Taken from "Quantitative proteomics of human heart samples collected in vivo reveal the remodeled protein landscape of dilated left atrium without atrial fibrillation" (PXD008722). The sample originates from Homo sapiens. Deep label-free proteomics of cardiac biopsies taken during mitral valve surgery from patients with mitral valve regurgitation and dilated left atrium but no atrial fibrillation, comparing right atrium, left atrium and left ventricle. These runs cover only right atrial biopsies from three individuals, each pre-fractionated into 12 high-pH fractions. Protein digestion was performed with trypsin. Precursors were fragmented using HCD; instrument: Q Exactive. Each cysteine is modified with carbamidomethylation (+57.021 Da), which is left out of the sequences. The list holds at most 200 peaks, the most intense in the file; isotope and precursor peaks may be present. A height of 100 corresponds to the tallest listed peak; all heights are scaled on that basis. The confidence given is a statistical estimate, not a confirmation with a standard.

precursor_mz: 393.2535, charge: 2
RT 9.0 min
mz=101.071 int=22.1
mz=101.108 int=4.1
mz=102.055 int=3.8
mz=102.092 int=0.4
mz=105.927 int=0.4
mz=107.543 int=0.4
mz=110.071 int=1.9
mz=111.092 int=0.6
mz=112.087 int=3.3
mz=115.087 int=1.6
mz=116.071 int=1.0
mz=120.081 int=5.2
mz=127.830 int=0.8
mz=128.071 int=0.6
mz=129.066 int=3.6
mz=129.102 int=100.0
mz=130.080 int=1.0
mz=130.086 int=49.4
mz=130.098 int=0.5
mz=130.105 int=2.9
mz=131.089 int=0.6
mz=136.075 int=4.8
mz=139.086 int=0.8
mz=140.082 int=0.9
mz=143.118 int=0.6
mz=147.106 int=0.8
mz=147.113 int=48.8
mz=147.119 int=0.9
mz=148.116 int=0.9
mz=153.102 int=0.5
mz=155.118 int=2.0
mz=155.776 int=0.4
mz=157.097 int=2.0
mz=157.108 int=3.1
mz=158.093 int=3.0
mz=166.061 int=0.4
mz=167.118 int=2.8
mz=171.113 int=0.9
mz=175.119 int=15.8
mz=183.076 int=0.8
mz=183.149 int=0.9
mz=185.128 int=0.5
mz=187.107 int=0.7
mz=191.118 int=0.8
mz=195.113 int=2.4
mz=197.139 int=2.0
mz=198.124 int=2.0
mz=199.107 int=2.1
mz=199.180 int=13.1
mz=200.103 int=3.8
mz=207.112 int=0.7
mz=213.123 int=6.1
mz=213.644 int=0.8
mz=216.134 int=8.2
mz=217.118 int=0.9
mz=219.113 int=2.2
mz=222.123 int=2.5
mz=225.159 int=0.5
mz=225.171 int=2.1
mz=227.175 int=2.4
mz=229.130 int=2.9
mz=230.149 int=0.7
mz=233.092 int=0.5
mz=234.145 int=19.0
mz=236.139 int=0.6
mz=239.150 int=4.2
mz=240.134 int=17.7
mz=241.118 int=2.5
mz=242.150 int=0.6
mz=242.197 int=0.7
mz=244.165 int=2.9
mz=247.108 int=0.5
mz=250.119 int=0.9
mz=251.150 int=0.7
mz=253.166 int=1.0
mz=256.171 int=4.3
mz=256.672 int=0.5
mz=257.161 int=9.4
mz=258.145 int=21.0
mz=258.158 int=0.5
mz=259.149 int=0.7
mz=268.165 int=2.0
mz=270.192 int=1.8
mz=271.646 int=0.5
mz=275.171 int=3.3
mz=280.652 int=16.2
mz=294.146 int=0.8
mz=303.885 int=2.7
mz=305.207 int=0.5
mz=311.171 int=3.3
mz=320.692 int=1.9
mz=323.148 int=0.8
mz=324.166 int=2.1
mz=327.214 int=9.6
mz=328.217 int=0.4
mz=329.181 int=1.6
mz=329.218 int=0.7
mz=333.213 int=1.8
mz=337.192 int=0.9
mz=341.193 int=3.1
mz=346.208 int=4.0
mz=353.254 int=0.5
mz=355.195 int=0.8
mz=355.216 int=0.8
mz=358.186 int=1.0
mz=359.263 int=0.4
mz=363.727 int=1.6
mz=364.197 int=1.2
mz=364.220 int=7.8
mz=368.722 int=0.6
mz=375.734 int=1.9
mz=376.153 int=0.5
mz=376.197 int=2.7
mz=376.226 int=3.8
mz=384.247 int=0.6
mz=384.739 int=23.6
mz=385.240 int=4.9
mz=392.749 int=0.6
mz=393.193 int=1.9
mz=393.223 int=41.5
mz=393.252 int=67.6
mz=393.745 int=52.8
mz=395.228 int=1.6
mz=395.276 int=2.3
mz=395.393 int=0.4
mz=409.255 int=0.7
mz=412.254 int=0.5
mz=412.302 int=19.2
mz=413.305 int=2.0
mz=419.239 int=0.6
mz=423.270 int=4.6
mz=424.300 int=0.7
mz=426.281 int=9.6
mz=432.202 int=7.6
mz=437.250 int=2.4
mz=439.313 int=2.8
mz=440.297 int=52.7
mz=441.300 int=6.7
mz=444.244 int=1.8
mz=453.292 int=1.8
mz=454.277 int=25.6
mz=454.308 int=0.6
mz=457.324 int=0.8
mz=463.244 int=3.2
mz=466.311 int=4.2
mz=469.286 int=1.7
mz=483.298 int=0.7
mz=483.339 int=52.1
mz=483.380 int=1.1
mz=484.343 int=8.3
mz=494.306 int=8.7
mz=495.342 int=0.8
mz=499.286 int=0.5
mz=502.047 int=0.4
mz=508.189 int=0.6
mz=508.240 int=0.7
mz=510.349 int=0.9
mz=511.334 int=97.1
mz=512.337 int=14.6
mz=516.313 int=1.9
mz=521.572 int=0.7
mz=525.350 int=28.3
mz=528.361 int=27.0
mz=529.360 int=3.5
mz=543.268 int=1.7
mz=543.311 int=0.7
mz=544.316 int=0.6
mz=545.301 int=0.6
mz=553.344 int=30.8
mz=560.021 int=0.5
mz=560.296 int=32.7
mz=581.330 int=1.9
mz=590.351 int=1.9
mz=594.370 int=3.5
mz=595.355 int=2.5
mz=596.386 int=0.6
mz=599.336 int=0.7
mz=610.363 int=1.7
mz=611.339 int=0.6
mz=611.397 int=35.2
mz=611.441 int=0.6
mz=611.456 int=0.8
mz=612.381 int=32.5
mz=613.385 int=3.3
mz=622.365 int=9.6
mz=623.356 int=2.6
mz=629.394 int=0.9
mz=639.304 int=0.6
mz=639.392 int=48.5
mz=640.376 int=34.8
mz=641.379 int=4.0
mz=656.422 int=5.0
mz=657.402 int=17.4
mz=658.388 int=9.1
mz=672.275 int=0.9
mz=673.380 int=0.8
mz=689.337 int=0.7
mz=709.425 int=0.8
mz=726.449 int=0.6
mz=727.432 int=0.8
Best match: RLGLAQK [confident]
Modifications: none
Molecular formula: C34H64N12O9
Calculated mass: 784.4919 Da
Precursor mass error: +0.7 ppm
Share of listed intensity explained: 53%
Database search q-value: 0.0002
Matched peaks: 101.071 imm. Q, 101.108 imm. K, 112.087 imm. R-NH3, 129.102 y1-H2O, 130.086 y1-NH3, 131.089 y1-NH3 M+1, 147.113 y1, 148.116 y1 M+1, 230.149 y4^2, 242.150 int GLA, 242.197 a2, 253.166 b2-NH3, 256.171 b5^2, 256.672 b5^2 M+1, 257.161 y2-H2O, 258.145 y2-NH3, 259.149 y2-NH3 M+1, 270.192 b2, 275.171 y2, 327.214 b3, 328.217 b3 M+1, 329.181 y3-NH3, 346.208 y3, 384.247 parent-H2O^2, 384.739 parent-NH3^2, 385.240 parent-NH3^2 M+1, 393.252 parent^2, 412.302 a4, 413.305 a4 M+1, 423.270 b4-NH3, 440.297 b4, 441.300 b4 M+1, 483.339 a5, 484.343 a5 M+1, 494.306 b5-NH3, 499.286 y5-NH3, 511.334 b5, 512.337 b5 M+1, 516.313 y5, 611.397 a6, 622.365 b6-NH3, 629.394 y6, 639.392 b6